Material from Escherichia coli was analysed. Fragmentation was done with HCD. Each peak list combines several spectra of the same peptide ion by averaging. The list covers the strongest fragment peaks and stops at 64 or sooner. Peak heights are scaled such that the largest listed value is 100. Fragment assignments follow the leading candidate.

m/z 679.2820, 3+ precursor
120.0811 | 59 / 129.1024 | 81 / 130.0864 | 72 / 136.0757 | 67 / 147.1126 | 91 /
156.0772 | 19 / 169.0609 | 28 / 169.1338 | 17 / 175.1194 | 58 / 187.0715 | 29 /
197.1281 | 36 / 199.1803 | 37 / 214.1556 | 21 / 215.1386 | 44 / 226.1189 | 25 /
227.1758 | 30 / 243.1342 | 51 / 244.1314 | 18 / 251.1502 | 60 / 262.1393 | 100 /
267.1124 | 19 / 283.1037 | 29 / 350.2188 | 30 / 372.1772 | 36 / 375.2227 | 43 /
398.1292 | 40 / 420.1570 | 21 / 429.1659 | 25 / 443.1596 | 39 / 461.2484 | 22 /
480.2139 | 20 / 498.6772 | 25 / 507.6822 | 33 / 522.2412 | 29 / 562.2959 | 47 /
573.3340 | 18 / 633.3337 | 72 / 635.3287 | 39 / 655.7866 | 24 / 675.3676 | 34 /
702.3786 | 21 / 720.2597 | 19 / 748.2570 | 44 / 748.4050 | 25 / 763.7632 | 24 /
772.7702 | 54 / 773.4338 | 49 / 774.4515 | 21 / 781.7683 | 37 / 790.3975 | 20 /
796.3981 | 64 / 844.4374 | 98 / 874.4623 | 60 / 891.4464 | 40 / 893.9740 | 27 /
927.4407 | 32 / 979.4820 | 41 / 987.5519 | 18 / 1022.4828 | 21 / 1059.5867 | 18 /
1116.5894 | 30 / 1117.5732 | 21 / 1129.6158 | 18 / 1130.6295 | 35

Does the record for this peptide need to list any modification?
Yes. What should be reported: a sodium ion in place of a proton on D4.

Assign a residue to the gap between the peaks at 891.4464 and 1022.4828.
Gap of 131.0364 observed, consistent with residue mass 131.0405 for methionine (M).

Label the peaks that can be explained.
{"immonium F": 120.08, "y1-H2O": 129.10, "y1-NH3": 130.09, "immonium Y": 136.08, "y1": 147.11, "b2-H2O": 169.06, "b2": 187.07, "y2-H2O": 244.13, "y2": 262.14, "b3-H2O": 283.10, "y3": 375.22, "b7²⁺": 443.16, "b8-H2O²⁺": 498.68, "b8²⁺": 507.68, "y6": 675.37, "a6": 720.26, "b6": 748.26, "b13-H2O²⁺": 772.77, "b13²⁺": 781.77, "y7": 790.40, "y8": 891.45, "y9": 1022.48}

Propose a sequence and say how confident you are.
- EGNDFYHEMTDSNVIDK with a sodium ion in place of a proton (+21.982 Da) (unlocalised) (confidence 99%)